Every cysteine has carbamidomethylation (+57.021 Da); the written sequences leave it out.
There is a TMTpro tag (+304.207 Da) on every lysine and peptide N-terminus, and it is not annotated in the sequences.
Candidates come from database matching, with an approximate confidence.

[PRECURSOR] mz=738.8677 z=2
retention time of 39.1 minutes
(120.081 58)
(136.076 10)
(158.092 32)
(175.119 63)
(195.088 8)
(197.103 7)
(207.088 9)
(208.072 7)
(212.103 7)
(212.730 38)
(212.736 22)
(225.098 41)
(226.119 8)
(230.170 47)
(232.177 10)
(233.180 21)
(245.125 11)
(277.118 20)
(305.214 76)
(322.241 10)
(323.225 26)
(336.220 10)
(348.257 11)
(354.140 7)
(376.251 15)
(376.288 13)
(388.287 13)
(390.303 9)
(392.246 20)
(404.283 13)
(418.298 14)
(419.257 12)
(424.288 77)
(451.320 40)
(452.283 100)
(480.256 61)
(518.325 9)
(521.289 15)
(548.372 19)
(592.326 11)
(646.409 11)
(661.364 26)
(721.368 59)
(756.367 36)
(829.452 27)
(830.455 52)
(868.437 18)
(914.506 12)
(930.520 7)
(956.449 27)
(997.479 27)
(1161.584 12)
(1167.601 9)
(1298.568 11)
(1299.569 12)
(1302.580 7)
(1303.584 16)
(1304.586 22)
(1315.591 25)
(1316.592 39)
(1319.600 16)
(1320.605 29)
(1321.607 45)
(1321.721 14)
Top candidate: SEAEFEFASR - 0.99
Chemical formula: C59[13C]7H98N14[15N]2O22
Calculated mass: 1475.7217 Da
Mass error: -0.6 ppm
Matched intensity: 33%
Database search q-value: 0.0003
Taxon: Rattus norvegicus
Observed mass: 1475.721 Da
Order taken from the database: F7-S9
Assigned peaks:
(120.081 58) (F immonium)
(136.076 10) (unassigned)
(158.092 32) (y1-NH3)
(175.119 63) (y1)
(195.088 8) (unassigned)
(197.103 7) (unassigned)
(207.088 9) (unassigned)
(208.072 7) (unassigned)
(212.103 7) (unassigned)
(212.730 38) (unassigned)
(212.736 22) (unassigned)
(225.098 41) (unassigned)
(226.119 8) (unassigned)
(230.170 47) (unassigned)
(232.177 10) (unassigned)
(233.180 21) (unassigned)
(245.125 11) (y2-NH3)
(277.118 20) (unassigned)
(305.214 76) (cleaved tag)
(322.241 10) (unassigned)
(323.225 26) (unassigned)
(336.220 10) (unassigned)
(348.257 11) (unassigned)
(354.140 7) (unassigned)
(376.251 15) (unassigned)
(376.288 13) (unassigned)
(388.287 13) (unassigned)
(390.303 9) (unassigned)
(392.246 20) (b1)
(404.283 13) (unassigned)
(418.298 14) (unassigned)
(419.257 12) (unassigned)
(424.288 77) (unassigned)
(451.320 40) (unassigned)
(452.283 100) (unassigned)
(480.256 61) (y4)
(518.325 9) (unassigned)
(521.289 15) (b2)
(548.372 19) (unassigned)
(592.326 11) (b3)
(646.409 11) (unassigned)
(661.364 26) (unassigned)
(721.368 59) (b4)
(756.367 36) (y6)
(829.452 27) (unassigned)
(830.455 52) (unassigned)
(868.437 18) (b5)
(914.506 12) (unassigned)
(930.520 7) (unassigned)
(956.449 27) (y8)
(997.479 27) (b6)
(1161.584 12) (unassigned)
(1167.601 9) (unassigned)
(1298.568 11) (unassigned)
(1299.569 12) (unassigned)
(1302.580 7) (unassigned)
(1303.584 16) (unassigned)
(1304.586 22) (unassigned)
(1315.591 25) (unassigned)
(1316.592 39) (unassigned)
(1319.600 16) (unassigned)
(1320.605 29) (unassigned)
(1321.607 45) (unassigned)
(1321.721 14) (unassigned)

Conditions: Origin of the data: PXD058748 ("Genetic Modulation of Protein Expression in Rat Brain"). Material from Rattus norvegicus was analysed. Sample conditions: material: whole brain. Proteins were cut into peptides with trypsin. How were the spectra acquired? On Orbitrap Fusion, using HCD.